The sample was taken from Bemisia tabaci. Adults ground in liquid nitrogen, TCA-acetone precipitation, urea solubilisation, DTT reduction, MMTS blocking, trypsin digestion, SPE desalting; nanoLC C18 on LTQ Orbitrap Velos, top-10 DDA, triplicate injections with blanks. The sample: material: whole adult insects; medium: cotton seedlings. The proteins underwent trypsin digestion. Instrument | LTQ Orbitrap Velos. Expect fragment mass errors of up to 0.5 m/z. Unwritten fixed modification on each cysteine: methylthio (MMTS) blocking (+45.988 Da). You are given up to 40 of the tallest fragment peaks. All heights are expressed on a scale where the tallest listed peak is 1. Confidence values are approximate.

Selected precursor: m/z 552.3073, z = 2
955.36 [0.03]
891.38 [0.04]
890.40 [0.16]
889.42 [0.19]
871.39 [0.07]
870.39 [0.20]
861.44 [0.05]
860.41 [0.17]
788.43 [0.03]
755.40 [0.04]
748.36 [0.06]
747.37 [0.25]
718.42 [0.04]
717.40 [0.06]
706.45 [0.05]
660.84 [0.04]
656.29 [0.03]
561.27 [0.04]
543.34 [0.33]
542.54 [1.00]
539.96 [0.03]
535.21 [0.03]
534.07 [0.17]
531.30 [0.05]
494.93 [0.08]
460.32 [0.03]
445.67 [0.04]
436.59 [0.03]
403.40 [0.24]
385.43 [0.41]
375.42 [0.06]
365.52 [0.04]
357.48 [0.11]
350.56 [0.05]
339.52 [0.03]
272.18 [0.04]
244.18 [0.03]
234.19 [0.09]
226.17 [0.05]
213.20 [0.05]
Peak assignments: 234.19 is y2+ +SK, 561.27 is y5+ +LVD, 747.37 is y6+ +W, 860.41 is y7+ +I, 494.93 is y8++ +K, 244.18 is b2+ +DK, 357.48 is b3+ +I, 656.29 is b5+ +WL, 755.40 is b6+ +V, 870.39 is b7+ +D, 226.17 is b2-H2O+, 748.36 is y6+ isotope, 861.44 is y7+ isotope, 871.39 is b7+ isotope
Peptide: DKIWLVDSK
Confidence: 99%
Mods: none
Formula: C51H82N12O15
Calculated monoisotopic mass: 1102.6023 Da
Precursor mass error: -2.0 ppm
Bonds covered: 7 of 8
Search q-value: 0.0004
Protein match: Malic enzyme (BEMITA_LOCUS8303, A0A9P0F2S2)
Protein's organism: Bemisia tabaci
Stretches of unproven order: S8-K9